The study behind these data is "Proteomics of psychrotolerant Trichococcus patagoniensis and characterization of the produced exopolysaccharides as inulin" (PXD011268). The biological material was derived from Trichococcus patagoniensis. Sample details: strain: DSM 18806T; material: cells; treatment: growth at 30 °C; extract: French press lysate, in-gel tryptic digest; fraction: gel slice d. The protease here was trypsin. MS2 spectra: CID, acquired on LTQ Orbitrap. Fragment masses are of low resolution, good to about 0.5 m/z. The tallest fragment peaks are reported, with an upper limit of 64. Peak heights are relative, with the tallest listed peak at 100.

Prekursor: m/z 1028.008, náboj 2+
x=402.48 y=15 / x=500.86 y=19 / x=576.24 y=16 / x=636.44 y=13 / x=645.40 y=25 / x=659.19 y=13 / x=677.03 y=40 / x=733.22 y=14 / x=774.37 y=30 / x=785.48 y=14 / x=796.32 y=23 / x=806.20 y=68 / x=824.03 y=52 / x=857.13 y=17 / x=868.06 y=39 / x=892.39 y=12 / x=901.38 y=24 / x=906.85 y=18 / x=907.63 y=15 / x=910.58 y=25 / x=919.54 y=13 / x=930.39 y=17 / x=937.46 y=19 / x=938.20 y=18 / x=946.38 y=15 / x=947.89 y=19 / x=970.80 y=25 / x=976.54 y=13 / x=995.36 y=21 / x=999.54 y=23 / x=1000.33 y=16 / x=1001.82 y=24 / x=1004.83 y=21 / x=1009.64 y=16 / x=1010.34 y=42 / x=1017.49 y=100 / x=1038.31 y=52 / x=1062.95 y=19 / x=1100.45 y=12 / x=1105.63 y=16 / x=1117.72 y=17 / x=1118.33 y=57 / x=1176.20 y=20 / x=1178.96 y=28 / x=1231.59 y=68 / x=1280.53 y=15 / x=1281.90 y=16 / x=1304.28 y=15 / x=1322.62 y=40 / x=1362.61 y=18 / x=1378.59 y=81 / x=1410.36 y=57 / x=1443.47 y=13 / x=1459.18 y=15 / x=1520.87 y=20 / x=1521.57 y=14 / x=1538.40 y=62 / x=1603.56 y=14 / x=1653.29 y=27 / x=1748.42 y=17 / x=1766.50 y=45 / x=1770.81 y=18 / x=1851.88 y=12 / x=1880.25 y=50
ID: TGLEYLFLTNEEQDINR
Confidence in the match: 0.99
Calculated monoisotopic mass: 2053.9956 Da | Bonds covered: 9 of 16 | Organism: Trichococcus patagoniensis | Neutral mass: 2054.001 Da | Order taken from the database: T1-L3, E4-L6, N10-E11, D14-I15, N16-R17
Explained peaks:
- 774.37: y6
- 1017.49: y8
- 1118.33: y9
- 1231.59: y10
- 1378.59: y11
- 892.39: y14^2
- 677.03: b6
- 824.03: b7
- 937.46: b8
- 1038.31: b9
- 1410.36: b12
- 1538.40: b13
- 1766.50: b15
- 659.19: b6-H2O
- 806.20: b7-H2O
- 1521.57: b13-NH3
- 796.32: a7